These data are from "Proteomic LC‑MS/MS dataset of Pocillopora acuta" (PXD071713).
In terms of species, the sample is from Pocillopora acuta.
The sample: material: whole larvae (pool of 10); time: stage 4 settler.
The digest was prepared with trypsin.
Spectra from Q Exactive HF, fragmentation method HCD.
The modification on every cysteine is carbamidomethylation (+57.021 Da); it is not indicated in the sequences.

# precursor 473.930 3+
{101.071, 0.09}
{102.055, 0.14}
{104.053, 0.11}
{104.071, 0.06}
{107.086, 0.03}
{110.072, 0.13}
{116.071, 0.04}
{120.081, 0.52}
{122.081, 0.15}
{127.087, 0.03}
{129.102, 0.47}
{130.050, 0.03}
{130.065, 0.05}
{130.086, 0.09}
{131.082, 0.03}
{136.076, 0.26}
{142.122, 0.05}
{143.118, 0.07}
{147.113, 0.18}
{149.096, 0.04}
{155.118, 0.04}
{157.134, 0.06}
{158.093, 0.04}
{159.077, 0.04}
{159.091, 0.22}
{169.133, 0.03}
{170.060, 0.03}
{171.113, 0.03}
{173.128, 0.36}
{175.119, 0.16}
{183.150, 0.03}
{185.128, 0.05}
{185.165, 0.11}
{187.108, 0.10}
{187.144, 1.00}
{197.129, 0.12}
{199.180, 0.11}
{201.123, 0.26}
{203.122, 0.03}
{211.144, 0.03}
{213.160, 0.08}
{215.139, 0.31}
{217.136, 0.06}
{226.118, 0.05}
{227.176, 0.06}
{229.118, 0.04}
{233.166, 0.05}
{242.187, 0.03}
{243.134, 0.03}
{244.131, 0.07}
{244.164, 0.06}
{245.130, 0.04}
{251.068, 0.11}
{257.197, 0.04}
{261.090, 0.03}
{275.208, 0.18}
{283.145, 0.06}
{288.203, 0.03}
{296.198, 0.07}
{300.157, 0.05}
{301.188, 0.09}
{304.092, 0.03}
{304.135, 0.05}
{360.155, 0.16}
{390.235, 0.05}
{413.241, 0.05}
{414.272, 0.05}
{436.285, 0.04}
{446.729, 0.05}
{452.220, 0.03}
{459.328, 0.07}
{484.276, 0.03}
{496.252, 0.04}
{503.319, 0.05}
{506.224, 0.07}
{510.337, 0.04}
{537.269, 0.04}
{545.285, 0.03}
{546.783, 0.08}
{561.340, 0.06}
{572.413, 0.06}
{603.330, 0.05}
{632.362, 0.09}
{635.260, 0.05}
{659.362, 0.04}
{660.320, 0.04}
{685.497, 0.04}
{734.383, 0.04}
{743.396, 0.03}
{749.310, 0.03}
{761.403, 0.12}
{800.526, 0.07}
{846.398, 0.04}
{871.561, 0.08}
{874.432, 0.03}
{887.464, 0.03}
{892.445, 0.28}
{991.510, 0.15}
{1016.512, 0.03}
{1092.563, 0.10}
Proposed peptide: TLITVMEELDKK, 99%
Formula: C62H110N14O21S | Calculated mass: 1418.7691 Da | Share of listed intensity explained: 41% | Cleavages seen: 10 of 11 | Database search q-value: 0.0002 | Observed mass: 1418.768 Da
Fragment ions: 187.14 = a2, 129.10 = y1-H2O, 215.14 = b2, 892.45 = y7, 275.21 = y2, 147.11 = y1, 991.51 = y8, 102.06 = immonium E, 761.40 = y6, 197.13 = b2-H2O, 104.05 = immonium M, 187.11 = y3-NH3++, 1092.56 = y9, 632.36 = y5, 130.09 = y1-NH3, 546.78 = y9++, 603.33 = y10++, 503.32 = y4, 446.73 = y7++, 390.24 = y3, 257.20 = y2-H2O, 743.40 = y6-H2O, 874.43 = y7-H2O
Probably co-isolated: KDDFENASLADILALKK, 4+, precursor 473.51. Ions: 244.13 = b2, 459.33 = y4, 506.22 = b4, 572.41 = y5, 685.50 = y6, 749.31 = b6, 800.53 = y7, 871.56 = y8